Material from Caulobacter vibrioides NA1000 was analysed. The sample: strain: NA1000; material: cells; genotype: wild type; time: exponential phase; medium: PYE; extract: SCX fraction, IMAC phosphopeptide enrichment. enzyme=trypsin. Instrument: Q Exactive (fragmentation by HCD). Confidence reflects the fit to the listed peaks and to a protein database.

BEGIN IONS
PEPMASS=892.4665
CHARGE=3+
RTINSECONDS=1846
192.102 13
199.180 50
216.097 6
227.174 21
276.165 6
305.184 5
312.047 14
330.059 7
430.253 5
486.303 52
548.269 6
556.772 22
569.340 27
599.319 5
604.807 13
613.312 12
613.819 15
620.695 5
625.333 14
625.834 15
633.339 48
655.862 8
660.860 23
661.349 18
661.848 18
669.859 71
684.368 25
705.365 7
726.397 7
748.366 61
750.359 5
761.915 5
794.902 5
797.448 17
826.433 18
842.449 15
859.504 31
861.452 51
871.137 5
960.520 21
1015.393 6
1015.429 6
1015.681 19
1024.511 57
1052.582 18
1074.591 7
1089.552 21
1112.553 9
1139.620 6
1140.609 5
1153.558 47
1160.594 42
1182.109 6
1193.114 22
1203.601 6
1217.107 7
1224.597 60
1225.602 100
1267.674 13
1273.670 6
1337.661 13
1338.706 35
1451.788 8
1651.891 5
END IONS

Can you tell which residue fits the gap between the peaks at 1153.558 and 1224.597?
The residue mass of alanine (A) is 71.037, which matches the gap of 71.039.

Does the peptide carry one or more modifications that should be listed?
Yes: oxidation on M20.

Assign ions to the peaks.
199.180 → a(2)
216.097 → SQ internal
227.174 → b(2)
276.165 → y(2)
486.303 → y(4)
569.340 → y(5)-CH4SO
625.333 → b(12)-H2O²⁺
625.834 → b(12)-NH3²⁺
633.339 → y(5)
660.860 → b(13)-H2O²⁺
661.349 → b(13)-NH3²⁺
661.848 → b(13)-NH3²⁺ 13C
669.859 → b(13)²⁺
684.368 → y(6)-CH4SO
726.397 → b(14)²⁺
748.366 → y(6)
761.915 → b(15)²⁺
797.448 → y(7)-CH4SO
826.433 → b(16)²⁺
842.449 → b(8)
861.452 → y(7)
871.137 → precursor-CH4SO³⁺
1024.511 → y(8)
1052.582 → b(10)
1089.552 → y(9)-CH4SO
1139.620 → b(11)
1153.558 → y(9)
1160.594 → y(10)-CH4SO
1224.597 → y(10)
1267.674 → b(12)
1273.670 → y(11)-CH4SO
1337.661 → y(11)
1338.706 → b(13)
1451.788 → b(14)
1651.891 → b(16)

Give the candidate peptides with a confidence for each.
LLSGNSNRPLSQAIAEYLDM(+15.99)PLTR - very high

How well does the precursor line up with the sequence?
Calculated m/z: 892.4656; error: +1.1 ppm.

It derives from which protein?
Ribose-phosphate pyrophosphokinase (prs, B8GZV1), residues 3 to 26.

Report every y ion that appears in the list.
y2, y4, y5, y6, y7, y8, y9, y10 and y11.